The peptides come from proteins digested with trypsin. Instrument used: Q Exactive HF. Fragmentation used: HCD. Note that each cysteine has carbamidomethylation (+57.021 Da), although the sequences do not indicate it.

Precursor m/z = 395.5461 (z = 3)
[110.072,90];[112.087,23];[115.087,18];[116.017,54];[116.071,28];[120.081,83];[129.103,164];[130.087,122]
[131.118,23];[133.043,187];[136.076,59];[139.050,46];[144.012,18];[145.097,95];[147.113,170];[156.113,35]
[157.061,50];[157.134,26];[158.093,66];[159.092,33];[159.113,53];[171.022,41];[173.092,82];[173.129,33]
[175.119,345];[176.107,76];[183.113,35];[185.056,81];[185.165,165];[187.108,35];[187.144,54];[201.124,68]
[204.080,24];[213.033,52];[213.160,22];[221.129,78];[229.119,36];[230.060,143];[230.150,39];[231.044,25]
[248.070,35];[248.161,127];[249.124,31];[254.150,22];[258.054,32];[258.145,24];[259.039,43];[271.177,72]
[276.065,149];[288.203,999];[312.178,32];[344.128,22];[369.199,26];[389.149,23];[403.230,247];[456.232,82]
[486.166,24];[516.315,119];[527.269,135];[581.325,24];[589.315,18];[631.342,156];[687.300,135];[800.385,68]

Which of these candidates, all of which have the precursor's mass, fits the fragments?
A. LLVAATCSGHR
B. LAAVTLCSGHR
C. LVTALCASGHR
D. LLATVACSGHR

It's C: LVTALCASGHR. Looking at matched b and y ions, we get 4 for A, 4 for B, 8 for C and 5 for D.

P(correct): 99%
Peak assignments: 175.119 y(1), 133.043 C(cam) immonium, 185.165 a(2), 527.269 y(5), 687.300 y(6), 110.072 H immonium, 456.232 y(4), 800.385 y(7), 158.093 y(1)-NH3, 312.178 y(2), 369.199 y(3), 112.087 R-NH3 immonium, 213.160 b(2)